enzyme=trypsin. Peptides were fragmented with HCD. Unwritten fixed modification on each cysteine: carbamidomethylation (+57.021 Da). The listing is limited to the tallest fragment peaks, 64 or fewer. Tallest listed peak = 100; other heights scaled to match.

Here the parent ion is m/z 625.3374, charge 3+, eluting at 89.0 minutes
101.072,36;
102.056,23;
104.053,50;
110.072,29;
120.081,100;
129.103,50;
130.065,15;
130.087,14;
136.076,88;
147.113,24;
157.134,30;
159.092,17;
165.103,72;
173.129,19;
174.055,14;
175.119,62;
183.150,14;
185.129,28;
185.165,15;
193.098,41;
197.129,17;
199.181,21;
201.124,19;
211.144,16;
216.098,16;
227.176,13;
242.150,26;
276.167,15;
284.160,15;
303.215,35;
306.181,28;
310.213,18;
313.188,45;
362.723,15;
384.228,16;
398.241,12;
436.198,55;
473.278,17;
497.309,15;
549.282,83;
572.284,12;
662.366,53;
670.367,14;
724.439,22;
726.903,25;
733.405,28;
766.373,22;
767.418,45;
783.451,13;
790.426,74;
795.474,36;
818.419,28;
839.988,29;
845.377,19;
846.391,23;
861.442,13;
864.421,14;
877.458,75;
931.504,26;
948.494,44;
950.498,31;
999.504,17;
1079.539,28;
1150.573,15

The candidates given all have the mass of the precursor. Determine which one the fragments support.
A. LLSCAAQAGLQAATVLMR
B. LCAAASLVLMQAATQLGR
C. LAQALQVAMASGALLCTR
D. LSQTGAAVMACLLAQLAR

C, which is LAQALQVAMASGALLCTR.

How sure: confident
Ions assigned:
| m/z | ion |
|---|---|
| 101.07 | immonium Q |
| 104.05 | immonium M |
| 157.13 | a2 |
| 175.12 | y1 |
| 185.13 | b2 |
| 216.10 | ASG internal |
| 242.15 | GAL internal |
| 276.17 | y2 |
| 313.19 | b3 |
| 384.23 | b4 |
| 436.20 | y3 |
| 497.31 | b5 |
| 549.28 | y4 |
| 662.37 | y5 |
| 724.44 | b7 |
| 733.41 | y6 |
| 790.43 | y7 |
| 795.47 | b8 |
| 877.46 | y8 |
| 948.49 | y9 |
| 1079.54 | y10 |
| 1150.57 | y11 |